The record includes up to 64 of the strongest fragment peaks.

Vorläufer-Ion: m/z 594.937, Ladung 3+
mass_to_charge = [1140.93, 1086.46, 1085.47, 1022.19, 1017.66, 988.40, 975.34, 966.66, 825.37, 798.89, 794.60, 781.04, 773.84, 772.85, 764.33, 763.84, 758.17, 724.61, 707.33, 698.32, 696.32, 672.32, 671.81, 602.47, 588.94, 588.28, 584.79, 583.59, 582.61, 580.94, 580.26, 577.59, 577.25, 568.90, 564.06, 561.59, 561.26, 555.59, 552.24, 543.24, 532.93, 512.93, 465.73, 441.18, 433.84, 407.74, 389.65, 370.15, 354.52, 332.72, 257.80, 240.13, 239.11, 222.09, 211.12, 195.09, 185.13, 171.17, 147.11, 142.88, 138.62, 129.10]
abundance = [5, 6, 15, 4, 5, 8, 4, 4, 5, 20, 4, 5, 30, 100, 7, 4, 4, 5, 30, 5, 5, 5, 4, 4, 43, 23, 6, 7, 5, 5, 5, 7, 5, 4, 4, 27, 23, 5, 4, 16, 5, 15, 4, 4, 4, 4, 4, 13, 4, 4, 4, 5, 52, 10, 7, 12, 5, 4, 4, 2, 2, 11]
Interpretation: THMAEKPYEC(+57.02)KTC(+57.02)K (prob. 0.99)
Theoretical neutral mass: 1781.7899 Da
Intensity explained: 58%
Measured neutral mass: 1781.789 Da
Order not shown by the fragments: E5-K6, C10-C13
What each peak is: {"y12++": 772.85, "b2": 239.11, "precursor-H2O+++": 588.94, "y11++": 707.33, "y13+++ isotope": 561.59, "y13+++": 561.26, "y8++": 543.24, "y8": 1085.47, "b3": 370.15, "y1-H2O": 129.10, "y7": 988.40, "y12-NH3++": 764.33, "a2": 211.12, "y5": 696.32, "b6": 698.32, "y6": 825.37, "y12-H2O++": 763.84, "y1": 147.11, "y10++": 671.81}

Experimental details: Experimental condition: run type: standard. Fragmentation used: HCD. No biological sample was used; the peptides were synthesised.